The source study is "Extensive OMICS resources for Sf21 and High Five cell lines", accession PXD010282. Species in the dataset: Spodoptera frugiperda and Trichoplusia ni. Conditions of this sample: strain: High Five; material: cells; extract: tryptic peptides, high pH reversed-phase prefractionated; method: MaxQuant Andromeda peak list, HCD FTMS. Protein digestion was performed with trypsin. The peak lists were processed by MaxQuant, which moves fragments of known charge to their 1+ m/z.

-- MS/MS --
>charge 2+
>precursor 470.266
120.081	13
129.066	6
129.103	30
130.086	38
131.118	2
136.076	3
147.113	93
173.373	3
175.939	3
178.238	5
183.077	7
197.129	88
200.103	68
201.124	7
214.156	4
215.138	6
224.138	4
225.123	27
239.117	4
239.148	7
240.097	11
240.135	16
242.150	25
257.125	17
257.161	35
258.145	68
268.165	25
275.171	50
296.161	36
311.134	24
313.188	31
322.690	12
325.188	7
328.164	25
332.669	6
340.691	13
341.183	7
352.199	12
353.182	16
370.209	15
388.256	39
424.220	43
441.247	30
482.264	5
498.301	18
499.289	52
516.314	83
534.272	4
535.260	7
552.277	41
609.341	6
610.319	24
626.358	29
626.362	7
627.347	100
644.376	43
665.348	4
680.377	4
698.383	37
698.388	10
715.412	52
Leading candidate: (pyro)-ELAQQIQK - medium
Fragment ions: y1 +K at 147.113; y2 +Q at 275.171; y3 +I at 388.256; y4 +Q at 516.314; y5 +Q at 644.376; y5^2 at 322.690; y6 +A at 715.412; b2 +(pyro)-EL at 225.123; b3 +A at 296.161; b4 +Q at 424.220; b5 +Q at 552.277; y1-18 at 129.103; y1-17 at 130.086; y2-18 at 257.161; y2-17 at 258.145; y4-18 at 498.301; y4-17 at 499.289; y5-17 at 627.347; y6-17 at 698.383; b5-18 at 534.272; a2 at 197.129; a3 at 268.165; internal AQ at 200.103; internal QI-28 at 214.156; internal QI at 242.150; internal QQ at 257.125; internal LAQ at 313.188; internal AQQ at 328.164; internal QQI at 370.209; internal LAQQ at 441.247